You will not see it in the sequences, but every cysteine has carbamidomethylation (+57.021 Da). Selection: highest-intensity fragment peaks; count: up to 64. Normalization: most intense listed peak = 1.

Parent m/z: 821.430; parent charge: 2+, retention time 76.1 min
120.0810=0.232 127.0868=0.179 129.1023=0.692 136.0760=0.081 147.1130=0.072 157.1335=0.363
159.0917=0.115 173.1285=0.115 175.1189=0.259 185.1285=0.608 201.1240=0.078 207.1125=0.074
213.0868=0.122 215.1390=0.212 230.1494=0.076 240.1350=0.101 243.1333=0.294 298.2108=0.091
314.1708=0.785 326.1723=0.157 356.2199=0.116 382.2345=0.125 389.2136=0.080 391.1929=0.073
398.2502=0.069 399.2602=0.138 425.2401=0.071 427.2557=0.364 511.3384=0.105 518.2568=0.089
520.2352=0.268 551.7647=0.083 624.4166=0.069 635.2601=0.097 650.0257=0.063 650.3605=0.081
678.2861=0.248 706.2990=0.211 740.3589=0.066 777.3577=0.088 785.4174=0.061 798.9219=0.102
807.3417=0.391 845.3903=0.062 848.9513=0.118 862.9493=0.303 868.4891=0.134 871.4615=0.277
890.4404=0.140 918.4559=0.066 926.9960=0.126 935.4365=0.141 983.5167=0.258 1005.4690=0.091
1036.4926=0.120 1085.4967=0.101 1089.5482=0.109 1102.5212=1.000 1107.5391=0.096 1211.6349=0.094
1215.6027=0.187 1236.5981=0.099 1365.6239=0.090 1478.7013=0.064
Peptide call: ALEILPDLVCENQK
ID confidence: confident
Lower-ranked matches: none in contention
Modified residues: only the fixed ones
Matched intensity: 48%
Bond coverage: 11 of 13
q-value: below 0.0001
Protein: T-complex protein 1 subunit theta (DPMN_046421, A0A9D4I0I3)
Residues: 85-98
Measured neutral mass: 1640.845 Da
Assignments:
129.1023,y1-H2O
147.1130,y1
157.1335,a2
185.1285,b2
314.1708,b3
326.1723,LPD internal
356.2199,LEI internal
389.2136,y3
399.2602,a4
425.2401,PDLV internal
427.2557,b4
518.2568,y4
551.7647,y9 2+
678.2861,y5
777.3577,y6
890.4404,y7
1005.4690,y8
1085.4967,y9-NH3
1102.5212,y9
1215.6027,y10

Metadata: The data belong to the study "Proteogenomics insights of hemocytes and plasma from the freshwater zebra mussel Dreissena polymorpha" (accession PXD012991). The sample was obtained from Dreissena polymorpha. Proteolysis: trypsin. The instrument was Q Exactive.